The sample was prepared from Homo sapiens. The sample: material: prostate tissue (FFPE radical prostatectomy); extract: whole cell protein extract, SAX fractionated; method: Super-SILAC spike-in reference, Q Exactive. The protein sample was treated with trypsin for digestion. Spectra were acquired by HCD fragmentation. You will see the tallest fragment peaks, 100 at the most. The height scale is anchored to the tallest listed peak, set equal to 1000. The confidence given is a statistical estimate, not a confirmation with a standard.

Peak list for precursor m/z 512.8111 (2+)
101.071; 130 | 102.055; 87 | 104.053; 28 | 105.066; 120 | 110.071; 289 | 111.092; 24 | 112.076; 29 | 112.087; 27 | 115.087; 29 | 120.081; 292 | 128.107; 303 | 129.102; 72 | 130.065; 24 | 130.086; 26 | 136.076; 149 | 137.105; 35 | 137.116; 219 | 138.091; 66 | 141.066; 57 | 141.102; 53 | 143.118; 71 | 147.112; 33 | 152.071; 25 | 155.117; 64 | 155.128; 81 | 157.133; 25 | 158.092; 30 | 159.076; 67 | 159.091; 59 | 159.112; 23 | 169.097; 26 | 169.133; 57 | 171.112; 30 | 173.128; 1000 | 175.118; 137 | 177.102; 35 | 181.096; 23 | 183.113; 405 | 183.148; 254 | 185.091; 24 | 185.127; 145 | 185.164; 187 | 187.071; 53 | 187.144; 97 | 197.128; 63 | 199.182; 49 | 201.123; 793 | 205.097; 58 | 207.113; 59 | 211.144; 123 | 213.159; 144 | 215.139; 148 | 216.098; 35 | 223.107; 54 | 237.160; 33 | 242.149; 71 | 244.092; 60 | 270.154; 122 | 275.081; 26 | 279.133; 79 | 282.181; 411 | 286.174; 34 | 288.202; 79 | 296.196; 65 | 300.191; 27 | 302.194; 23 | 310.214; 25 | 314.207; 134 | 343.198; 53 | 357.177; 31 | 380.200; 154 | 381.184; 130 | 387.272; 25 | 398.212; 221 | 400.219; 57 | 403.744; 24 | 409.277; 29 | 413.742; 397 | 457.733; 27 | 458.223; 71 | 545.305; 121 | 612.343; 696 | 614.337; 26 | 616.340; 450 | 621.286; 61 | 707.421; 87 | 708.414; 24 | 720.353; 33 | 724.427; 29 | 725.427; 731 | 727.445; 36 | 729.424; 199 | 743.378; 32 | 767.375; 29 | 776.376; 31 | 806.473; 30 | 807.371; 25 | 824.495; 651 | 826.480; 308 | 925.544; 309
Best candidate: VPVNEVVIR
Estimated probability: 60%
Observed mass: 1023.608 Da
Fragment assignments: 102.055: immonium E, 112.087: immonium R-NH3, 158.092: y1-NH3, 169.133: a2, 175.118: y1, 197.128: b2, 288.202: y2, 296.196: b3, 387.272: y3, 729.424: y6, 925.544: y8